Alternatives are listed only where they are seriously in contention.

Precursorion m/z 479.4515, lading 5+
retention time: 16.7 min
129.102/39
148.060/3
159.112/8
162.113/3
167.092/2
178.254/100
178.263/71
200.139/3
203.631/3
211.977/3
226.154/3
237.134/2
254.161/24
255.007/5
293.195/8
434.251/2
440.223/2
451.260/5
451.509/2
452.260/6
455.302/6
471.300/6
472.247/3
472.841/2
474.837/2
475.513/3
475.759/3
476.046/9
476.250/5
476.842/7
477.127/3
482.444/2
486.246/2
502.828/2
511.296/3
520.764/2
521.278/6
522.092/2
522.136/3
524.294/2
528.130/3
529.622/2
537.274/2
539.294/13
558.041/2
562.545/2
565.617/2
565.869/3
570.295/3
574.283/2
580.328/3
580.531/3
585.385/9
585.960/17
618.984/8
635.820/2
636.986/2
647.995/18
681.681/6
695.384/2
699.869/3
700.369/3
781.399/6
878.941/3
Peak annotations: 148.060 is y1, 237.134 is b2-NH3, 254.161 is b2, 434.251 is b4-H2O, 452.260 is b4, 476.046 is parent-NH3^5, 476.250 is parent-NH3^5 isotope, 486.246 is internal GHYK, 511.296 is a5, 520.764 is y9++, 539.294 is b5, 570.295 is y10++, 585.960 is y15+++, 618.984 is y16+++, 635.820 is y11++, 647.995 is y17+++, 681.681 is y18+++, 695.384 is b7, 699.869 is y12++, 700.369 is y12++ isotope, 781.399 is y13++
Possible sequences:
1) RPPTSVGHYKMVKHRGDKGNE [almost certain]
Molecular formula: C102H165N35O30S
Calculated monoisotopic mass: 2392.2182 Da
Mass error: +1.2 ppm
Matched intensity: 29%
Bond coverage: 12 of 20
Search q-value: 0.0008

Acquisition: The sample material stems from Homo sapiens. Recorded for this sample: material: brain tumor tissue; clinical group: medulloblastoma; extract: HLA class II immunoprecipitation (Tü39 and L243). Peptides analyzed as is, no protease digest. How were the spectra acquired? On Orbitrap Fusion Lumos, using HCD.